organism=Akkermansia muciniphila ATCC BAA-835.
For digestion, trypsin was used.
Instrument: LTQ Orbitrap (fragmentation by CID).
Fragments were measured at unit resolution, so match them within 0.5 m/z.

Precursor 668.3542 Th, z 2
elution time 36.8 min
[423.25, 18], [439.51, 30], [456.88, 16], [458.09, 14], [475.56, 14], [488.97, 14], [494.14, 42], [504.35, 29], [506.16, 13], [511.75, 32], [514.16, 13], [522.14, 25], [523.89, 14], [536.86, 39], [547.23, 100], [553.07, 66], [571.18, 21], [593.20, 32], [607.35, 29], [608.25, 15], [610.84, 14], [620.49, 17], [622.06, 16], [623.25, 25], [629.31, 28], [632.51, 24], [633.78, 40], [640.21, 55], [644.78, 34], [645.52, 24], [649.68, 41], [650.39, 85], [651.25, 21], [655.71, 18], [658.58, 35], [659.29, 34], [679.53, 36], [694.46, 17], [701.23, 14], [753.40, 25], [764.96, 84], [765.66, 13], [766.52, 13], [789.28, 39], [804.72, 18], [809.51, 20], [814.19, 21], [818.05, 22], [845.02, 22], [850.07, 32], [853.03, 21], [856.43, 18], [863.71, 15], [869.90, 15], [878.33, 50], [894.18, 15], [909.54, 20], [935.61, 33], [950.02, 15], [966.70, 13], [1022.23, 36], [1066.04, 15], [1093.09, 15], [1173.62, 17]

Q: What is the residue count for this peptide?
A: 13 residues.

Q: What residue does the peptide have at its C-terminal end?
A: K (lysine).

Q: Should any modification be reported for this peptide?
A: No, there is none to report.

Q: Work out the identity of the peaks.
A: 547.23 y5, 878.33 y8, 439.51 y8^2, 935.61 y9, 1022.23 y10, 511.75 y10^2, 571.18 b6, 789.28 b8, 640.21 b7-H2O, 659.29 precursor-H2O^2

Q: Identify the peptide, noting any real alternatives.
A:
#1 ELASGLSMPVGFK - confident, 99%

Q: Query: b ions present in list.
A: b6 and b8.

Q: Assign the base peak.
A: Ion: y5. m/z: 547.23. Corresponds to the last 5 residues (PVGFK), charge 1+.

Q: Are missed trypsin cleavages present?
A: No, none.